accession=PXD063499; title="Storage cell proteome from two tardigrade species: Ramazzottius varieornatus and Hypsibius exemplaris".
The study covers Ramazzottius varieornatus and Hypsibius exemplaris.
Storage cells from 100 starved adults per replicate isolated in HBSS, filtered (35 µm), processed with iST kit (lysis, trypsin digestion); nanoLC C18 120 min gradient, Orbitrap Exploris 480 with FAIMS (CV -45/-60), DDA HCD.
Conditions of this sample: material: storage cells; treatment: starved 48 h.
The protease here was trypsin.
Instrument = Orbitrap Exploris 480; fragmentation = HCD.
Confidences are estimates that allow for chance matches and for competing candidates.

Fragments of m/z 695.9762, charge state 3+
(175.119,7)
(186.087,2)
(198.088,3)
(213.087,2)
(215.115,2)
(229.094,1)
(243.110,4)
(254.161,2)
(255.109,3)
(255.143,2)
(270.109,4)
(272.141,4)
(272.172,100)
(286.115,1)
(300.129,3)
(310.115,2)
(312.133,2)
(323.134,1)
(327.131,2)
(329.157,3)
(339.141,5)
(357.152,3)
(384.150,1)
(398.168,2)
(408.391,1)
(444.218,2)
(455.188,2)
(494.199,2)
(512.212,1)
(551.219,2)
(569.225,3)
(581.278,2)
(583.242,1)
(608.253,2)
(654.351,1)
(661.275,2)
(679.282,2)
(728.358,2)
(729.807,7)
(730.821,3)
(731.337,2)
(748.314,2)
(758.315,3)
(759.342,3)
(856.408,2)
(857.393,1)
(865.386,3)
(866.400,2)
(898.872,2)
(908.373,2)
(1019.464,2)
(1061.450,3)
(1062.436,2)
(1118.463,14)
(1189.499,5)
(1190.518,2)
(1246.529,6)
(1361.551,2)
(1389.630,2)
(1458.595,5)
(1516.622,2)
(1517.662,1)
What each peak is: {"175.119": "y1+ +R", "272.172": "y2+ +P", "444.218": "y4+ +GD", "581.278": "y5+ +H", "728.358": "y6+ +F", "856.408": "y7+ +Q", "1019.464": "y8+ +Y", "1389.630": "y13+", "759.342": "y15++ +GA", "865.386": "y17++ +PD", "186.087": "b3+ +GGA", "243.110": "b4+ +G", "300.129": "b5+ +G", "357.152": "b6+ +G", "569.225": "b8+ +PD", "254.161": "y2-H2O+", "255.143": "y2-NH3+", "339.141": "b6-H2O+", "551.219": "b8-H2O+", "679.282": "b10-H2O+", "898.872": "b21-H2O++", "215.115": "a4+", "329.157": "a6+", "213.087": "internal-PD", "270.109": "internal-GPD", "310.115": "internal-HGD", "327.131": "internal-GGPD", "398.168": "internal-PDGAG", "455.188": "internal-PDGAGG"}
Best candidate: GGAGGGPDGAGGGAQYQFHGDPR (99%)
Chemical formula: C87H124N30O31 | Calculated mass: 2084.9049 Da | Mass error: +0.9 ppm | Intensity explained: 65% | Bond coverage: 13 of 22 | From protein: DnaJ homolog subfamily B member 13 (RvY_09597-1, A0A1D1V9Y9) | Location: 74-96